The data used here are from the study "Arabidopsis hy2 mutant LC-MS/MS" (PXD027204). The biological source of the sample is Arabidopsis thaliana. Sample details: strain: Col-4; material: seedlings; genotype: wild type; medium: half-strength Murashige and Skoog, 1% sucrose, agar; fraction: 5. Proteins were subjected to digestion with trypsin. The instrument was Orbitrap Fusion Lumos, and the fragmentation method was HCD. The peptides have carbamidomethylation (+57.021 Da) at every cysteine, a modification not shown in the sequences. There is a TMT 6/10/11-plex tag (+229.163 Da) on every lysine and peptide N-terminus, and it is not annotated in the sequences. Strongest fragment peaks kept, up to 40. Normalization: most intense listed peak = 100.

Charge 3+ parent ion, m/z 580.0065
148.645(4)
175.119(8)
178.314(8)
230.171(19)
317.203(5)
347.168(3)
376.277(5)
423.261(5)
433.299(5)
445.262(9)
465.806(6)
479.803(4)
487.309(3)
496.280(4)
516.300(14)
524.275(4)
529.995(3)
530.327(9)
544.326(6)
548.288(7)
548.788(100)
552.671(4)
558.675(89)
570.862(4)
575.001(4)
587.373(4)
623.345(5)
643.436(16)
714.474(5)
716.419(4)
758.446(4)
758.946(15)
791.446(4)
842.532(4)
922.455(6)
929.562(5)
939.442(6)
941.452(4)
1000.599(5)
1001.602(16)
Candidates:
1) EKEIEM(ox)QK [highly likely]
Modifications: oxidation on M6
Monoisotopic mass: 1736.9951 Da
Error: +1.5 ppm
Explained intensity: 32%
Cleavages seen: 4 of 7
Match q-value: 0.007
Precursor neutral mass: 1736.998 Da
Stretches of unproven order: E1-E3, M6-Q7
Ion assignments: 230.171 (cleaved tag) | 376.277 (y1+) | 423.261 (b3++) | 479.803 (b4++) | 487.309 (y2-NH3+) | 544.326 (b5++) | 558.675 (precursor-CH4SO+++) | 587.373 (y3-CH4SO+) | 716.419 (y4-CH4SO+)
Further peaks fit a co-eluting peptide: SGAAPLGK/2 at m/z 579.87, with 433.299 (y2+) | 445.262 (b3+) | 516.300 (b4+) | 643.436 (y4+) | 714.474 (y5+) | 842.532 (y7+)